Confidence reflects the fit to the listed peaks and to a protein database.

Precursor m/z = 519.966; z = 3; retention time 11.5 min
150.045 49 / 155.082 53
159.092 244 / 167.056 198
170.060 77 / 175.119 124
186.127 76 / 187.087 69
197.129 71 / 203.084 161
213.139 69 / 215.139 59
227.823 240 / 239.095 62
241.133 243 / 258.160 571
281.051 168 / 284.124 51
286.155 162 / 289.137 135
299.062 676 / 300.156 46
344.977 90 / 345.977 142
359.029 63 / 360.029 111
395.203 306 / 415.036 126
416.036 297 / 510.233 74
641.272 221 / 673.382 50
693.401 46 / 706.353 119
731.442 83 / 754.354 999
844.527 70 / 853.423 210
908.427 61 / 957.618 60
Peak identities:
mz,ion
155.082,b2-H2O+
284.124,b3-H2O+
693.401,y12++
731.442,y6+
844.527,y7+
957.618,y8+
Likeliest peptide: ATEIGELITDRLVK [90%]
Mods: none
Calculated monoisotopic mass: 1556.8774 Da
Intensity explained: 5%
Bond coverage: 4 of 13
Observed mass: 1556.876 Da
Order not fixed by the main ion series: A1-T2, E3-E6, T9-K14

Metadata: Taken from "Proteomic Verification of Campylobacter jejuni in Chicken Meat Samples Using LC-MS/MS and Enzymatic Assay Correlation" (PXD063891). Sample details: material: bacterial colonies isolated from retail chicken meat; medium: selective agar, microaerobic, 37 °C; extract: whole-cell lysate, in-gel trypsin digest. The proteins had been digested by trypsin. The mass spectrometer used for acquisition was Orbitrap Exploris 240.